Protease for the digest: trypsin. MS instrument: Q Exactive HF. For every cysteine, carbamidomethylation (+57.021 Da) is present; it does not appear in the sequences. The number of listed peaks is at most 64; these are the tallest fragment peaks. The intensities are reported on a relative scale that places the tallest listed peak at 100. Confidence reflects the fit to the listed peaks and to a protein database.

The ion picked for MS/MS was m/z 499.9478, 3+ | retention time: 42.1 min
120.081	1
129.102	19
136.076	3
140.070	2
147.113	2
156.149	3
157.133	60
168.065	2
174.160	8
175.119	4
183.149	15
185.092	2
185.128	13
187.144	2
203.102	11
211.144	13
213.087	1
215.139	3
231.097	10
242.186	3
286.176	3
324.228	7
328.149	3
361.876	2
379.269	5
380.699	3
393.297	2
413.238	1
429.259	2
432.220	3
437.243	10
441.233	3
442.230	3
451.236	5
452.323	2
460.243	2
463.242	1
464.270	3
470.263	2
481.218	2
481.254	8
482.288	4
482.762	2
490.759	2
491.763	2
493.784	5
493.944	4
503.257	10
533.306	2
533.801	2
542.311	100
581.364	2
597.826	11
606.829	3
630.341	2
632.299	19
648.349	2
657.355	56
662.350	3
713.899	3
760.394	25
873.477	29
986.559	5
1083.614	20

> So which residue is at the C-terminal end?
R, that is, arginine.

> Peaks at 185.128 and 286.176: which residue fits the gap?
The difference is 101.048, which corresponds to threonine (T), residue mass 101.048.

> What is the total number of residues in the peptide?
Number of residues: 13.

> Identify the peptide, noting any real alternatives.
  AITEPILKEAQER (99%)

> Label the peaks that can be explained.
157.13 -> a2 | 175.12 -> y1 | 183.15 -> int. PI-CO | 185.13 -> b2 | 187.14 -> int. IT-CO | 203.10 -> int. TE-CO | 211.14 -> int. PI | 213.09 -> int. TE-H2O | 215.14 -> int. IT | 231.10 -> int. TE | 242.19 -> int. LK | 286.18 -> b3 | 324.23 -> int. PIL | 328.15 -> int. TEP | 380.70 -> y6²⁺ | 432.22 -> y3 | 437.24 -> y7²⁺ | 441.23 -> int. ITEP | 452.32 -> int. PILK | 493.78 -> y8²⁺ | 493.94 -> precursor-H2O³⁺ | 503.26 -> y4 | 533.31 -> y9-H2O²⁺ | 542.31 -> y9²⁺ | 581.36 -> int. PILKE | 597.83 -> y10-H2O²⁺ | 606.83 -> y10²⁺ | 632.30 -> y5 | 648.35 -> y11-H2O²⁺ | 657.36 -> y11²⁺ | 713.90 -> y12²⁺ | 760.39 -> y6 | 873.48 -> y7 | 986.56 -> y8 | 1083.61 -> y9